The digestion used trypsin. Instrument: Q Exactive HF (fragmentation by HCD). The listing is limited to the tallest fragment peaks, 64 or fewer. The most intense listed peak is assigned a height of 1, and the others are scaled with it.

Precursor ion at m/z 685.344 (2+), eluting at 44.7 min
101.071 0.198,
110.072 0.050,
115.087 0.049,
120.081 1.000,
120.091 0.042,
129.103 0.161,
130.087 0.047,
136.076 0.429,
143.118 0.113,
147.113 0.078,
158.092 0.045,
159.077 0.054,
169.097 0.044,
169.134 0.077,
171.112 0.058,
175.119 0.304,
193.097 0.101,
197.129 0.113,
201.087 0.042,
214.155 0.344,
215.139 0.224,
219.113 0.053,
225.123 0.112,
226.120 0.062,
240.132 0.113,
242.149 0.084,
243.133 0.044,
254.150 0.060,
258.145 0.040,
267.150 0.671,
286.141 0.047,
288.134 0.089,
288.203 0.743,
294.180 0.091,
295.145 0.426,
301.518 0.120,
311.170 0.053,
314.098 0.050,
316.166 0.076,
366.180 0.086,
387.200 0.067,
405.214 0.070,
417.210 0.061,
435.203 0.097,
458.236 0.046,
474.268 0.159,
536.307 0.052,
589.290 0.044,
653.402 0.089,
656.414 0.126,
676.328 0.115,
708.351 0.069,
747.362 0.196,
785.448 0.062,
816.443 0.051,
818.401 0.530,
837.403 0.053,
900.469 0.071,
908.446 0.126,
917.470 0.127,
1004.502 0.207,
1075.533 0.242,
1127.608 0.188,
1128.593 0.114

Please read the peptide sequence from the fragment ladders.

Charge 2+ and m/z 685.344 put the neutral mass of the precursor at 1368.673 Da.

y fragments, read from the C-terminus, starting with one water and one proton (19.018):
y1 175.119: +156.101 = R
y2 288.203: +113.084 = L/I
y? 474.268: +186.065 = perhaps W, or A + D, or E + G (order unknown)
y? 589.290: +115.022 = D
y? 676.328: +87.038 = S
y? 747.362: +71.034 = A
y? 818.401: +71.039 = A
y? 917.470: +99.069 = V
y? 1004.502: +87.032 = S
y? 1075.533: +71.031 = A
From the last y ion to the whole peptide (MH+): 294.15 = maybe F + F

b series read N-terminus first; origin at a proton (1.007):
b2 295.145: +294.138 = maybe F + F
b3 366.180: +71.035 = A

The steps fix [294.138 Da]ASVAASD[186.065 Da]LR, where a mass stands for residues that they leave open. L is written for L/I.

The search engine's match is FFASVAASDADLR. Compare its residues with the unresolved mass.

294.138 = FF (calculated 294.137)
186.065 = AD (calculated 186.064)
Total: 1368.667 Da calculated, 1368.673 Da from the precursor.

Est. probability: 99%
Ion assignments:
175.119  y_1
288.203  y_2
474.268  y_4
589.290  y_5
676.328  y_6
747.362  y_7
818.401  y_8
917.470  y_9
1004.502  y_10
1075.533  y_11
295.145  b_2
366.180  b_3
158.092  y_1-NH3
435.203  b_4-H2O
267.150  a_2
143.118  int. VA-CO
159.077  int. AS
171.112  int. VA
219.113  int. FA
242.149  int. VAA
258.145  int. ASV
405.214  int. FASV
120.081  imm. F